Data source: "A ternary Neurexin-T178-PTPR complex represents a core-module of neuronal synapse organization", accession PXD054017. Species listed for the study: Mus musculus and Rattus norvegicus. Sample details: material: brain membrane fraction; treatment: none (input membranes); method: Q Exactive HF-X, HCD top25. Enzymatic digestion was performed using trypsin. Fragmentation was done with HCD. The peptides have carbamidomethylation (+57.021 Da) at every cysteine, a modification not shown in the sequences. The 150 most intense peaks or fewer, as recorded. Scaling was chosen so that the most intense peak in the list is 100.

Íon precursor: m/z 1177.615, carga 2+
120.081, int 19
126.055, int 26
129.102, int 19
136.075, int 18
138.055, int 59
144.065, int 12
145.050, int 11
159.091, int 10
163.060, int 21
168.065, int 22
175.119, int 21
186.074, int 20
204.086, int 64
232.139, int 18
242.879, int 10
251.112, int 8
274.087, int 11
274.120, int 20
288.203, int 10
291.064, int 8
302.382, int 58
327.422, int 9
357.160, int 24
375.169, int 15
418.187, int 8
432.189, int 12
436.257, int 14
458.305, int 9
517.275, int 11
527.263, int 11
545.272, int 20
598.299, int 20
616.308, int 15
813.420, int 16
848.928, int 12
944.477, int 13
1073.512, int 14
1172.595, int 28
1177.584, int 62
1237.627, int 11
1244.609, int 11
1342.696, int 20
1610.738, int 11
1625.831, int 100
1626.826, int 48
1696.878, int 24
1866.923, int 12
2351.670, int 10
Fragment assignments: 175.12 = y1 +R | 232.14 = y2 +G | 458.31 = y4 +LI | 944.48 = y8 | 1073.51 = y9 +E | 1172.60 = y10 +V | 1342.70 = y12 +GI | 1625.83 = y14 +PW | 813.42 = y14 2+ | 1696.88 = y15 +A | 848.93 = y15 2+ | 1866.92 = y17 +GI | 274.12 = b2 +IC | 375.17 = b3 +T | 545.27 = b5 +IG | 357.16 = b3-H2O | 527.26 = b5-H2O | 517.28 = a5 | 432.19 = int CTIG | 159.09 = immonium W | 1626.83 = y14 isotope
Top hit: ICTIGIAPWGIVENQEDLIGR
Chance of being right: 99%
Next best: nothing close
Calculated mass: 2353.2100 Da
Backbone bonds with an ion: 13 of 20
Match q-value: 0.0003
Precursor neutral mass: 2353.215 Da
Order not fixed by the main ion series: I1-C2, P8-W9, G10-I11, N14-D17